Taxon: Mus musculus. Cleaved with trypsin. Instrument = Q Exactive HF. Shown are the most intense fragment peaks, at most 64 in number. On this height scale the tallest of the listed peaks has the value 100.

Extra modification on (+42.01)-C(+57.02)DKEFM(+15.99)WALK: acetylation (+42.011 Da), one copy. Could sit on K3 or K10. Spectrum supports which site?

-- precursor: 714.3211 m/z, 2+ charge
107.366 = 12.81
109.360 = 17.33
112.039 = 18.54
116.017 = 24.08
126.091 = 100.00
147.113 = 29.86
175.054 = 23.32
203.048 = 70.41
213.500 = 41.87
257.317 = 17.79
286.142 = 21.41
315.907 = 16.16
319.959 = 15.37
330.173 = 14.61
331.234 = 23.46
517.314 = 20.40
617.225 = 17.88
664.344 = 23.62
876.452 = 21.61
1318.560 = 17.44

It sits on K3: (+42.01)-C(+57.02)DK(+42.01)EFM(+15.99)WALK. The assignment to K3 agrees with y1 at 147.113, y3 at 331.234 and y5 at 664.344, while the assignment to K10 does not.

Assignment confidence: 0.99
Assignments: 126.091 -> immonium K(ac)-NH3, 147.113 -> y1, 175.054 -> a1, 203.048 -> b1, 331.234 -> y3, 517.314 -> y4, 617.225 -> b4, 664.344 -> y5